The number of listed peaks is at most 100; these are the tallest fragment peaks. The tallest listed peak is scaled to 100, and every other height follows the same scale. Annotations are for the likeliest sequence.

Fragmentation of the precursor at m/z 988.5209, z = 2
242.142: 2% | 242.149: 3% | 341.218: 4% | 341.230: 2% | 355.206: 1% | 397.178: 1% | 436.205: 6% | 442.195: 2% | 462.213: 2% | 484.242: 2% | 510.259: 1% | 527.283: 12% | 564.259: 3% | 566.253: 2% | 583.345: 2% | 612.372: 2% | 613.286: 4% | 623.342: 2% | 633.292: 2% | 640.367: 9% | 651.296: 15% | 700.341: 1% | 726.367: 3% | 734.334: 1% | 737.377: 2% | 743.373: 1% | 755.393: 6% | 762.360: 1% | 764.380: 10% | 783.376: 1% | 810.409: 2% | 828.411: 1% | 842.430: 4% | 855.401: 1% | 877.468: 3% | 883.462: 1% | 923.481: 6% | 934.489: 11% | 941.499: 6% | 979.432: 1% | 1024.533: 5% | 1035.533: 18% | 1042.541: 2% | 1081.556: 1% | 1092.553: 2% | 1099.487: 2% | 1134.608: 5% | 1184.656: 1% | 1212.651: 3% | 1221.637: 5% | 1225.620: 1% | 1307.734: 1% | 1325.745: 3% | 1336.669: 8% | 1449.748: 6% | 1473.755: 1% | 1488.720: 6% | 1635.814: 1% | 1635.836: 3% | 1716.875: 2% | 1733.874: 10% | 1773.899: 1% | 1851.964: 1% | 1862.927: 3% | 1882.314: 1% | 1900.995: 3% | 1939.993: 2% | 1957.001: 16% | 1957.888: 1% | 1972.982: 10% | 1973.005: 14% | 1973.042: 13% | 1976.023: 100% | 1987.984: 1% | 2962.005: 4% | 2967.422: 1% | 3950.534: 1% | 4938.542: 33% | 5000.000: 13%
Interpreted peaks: b2 (242.149); b3 (341.218); y4 (436.205); b4-NH3 (510.259); b4 (527.283); y5 (564.259); a5 (612.372); b5-NH3 (623.342); y6-H2O (633.292); b5 (640.367); y6 (651.296); b6-H2O (737.377); b6 (755.393); y7 (764.380); b7 (842.430); y8 (877.468); b8-H2O (923.481); y9 (934.489); b8 (941.499); b9-H2O (1024.533); y10 (1035.533); b9 (1042.541); b10-H2O (1081.556); y11 (1134.608); a11 (1184.656); b11 (1212.651); y12 (1221.637); b12-H2O (1307.734); b12 (1325.745); y13 (1336.669); y14 (1449.748); y15 (1635.814); y16-H2O (1716.875); y17 (1862.927); precursor (1976.023)
Ranked matches:
1. LQVE(+57.02)LDSVTGLLSQSDSK (0.90)
Formula: C83H142N22O33; Monoisotopic mass: 1975.0110 Da; Precursor error: +8.2 ppm; Matched intensity: 61%; Bonds covered: 14 of 17; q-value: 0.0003; Taxon: Mus musculus; Measured neutral mass: 1975.027 Da

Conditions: Species sampled: Mus musculus. Sample details: material: bone marrow myeloma cells; treatment: immunoprecipitation with anti-YBX1 antibody; extract: YBX1 immunoprecipitate, in-gel trypsin digest. The digestion used trypsin. Spectra were acquired by CID fragmentation; the instrument was Q Exactive HF.